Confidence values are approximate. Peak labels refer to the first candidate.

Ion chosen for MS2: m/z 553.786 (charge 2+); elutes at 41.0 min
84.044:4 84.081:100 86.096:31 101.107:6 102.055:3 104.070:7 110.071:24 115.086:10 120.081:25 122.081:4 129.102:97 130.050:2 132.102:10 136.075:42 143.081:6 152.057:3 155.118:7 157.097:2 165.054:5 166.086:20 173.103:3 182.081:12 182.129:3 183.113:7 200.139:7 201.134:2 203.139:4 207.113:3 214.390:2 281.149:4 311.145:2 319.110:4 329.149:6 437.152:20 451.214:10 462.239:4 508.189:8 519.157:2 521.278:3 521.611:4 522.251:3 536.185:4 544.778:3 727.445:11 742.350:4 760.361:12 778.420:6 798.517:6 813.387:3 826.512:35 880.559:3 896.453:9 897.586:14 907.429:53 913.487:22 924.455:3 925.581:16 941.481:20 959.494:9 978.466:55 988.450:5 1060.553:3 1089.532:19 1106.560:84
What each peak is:
  84.081 imm(K-NH3)
  101.107 a1+
  120.081 imm(F)
  136.075 imm(Y)
  166.086 y1+
  182.129 b2-H2O+
  183.113 b2-NH3+
  200.139 b2+
  329.149 y2+
  462.239 b8-H2O++
  544.778 p-H2O++
  742.350 y6-H2O+
  760.361 y6+
  778.420 b7+
  907.429 y7+
  913.487 a8+
  924.455 b8-NH3+
  941.481 b8+
  978.466 y8+
  1106.560 p+
Candidates, best first:
1. KAFSRSTYF (prob. 99%)
PTMs: none
Formula: C52H75N13O14
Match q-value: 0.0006
Protein: Zinc finger protein 627 (ZNF627, Q7L945)
Location: 426-434
Observed mass: 1105.557 Da

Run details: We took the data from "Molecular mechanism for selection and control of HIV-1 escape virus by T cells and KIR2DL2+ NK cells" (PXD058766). Organisms in this study: Homo sapiens and Human immunodeficiency virus 1. Recorded for this sample: strain: CD4.221-C*12:02; material: B lymphoblastoid cells; treatment: HIV-1 NL4-3 infection; genotype: virus wild type; time: 3 days post infection; extract: HLA class I peptides (W6/32 immunoprecipitation); fraction: odd fraction pool. These are peptides measured without any protease digest. Spectrometer: Q Exactive HF.